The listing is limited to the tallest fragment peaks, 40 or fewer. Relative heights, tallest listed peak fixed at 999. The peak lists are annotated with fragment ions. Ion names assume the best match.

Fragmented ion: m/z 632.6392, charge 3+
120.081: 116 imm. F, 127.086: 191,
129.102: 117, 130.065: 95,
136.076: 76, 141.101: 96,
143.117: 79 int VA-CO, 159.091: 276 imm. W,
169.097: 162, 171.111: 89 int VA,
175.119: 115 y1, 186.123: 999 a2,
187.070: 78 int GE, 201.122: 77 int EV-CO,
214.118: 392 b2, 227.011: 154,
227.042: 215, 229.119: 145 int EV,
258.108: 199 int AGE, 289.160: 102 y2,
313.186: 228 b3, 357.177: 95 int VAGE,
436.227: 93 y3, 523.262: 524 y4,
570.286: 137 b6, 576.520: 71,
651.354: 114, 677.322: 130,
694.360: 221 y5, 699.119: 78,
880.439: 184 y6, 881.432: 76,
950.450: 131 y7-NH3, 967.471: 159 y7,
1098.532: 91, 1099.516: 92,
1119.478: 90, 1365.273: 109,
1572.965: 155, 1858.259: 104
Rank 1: NVVAGEVEMSWK[Carbamyl]SFNR - 90%
PTMs: carbamylation on K12; Elemental formula: C82H126N24O26S; Mass error: -2.0 ppm; Intensity explained: 67%; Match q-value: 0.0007; Source protein: Villin-1 (VIL1, P09327); Residues: 147-162; Residues the ladder does not order: N1-V2, A4-E6, V7-M9

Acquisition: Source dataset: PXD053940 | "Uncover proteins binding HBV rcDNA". Origin (species): Homo sapiens. Conditions of this sample: strain: HepG2-NTCP-K7; material: cell extract; time: 5 min; extract: streptavidin bead pull-down, urea elution. Proteins were cut into peptides with trypsin. Which instrument and fragmentation? Orbitrap Exploris 480 and HCD.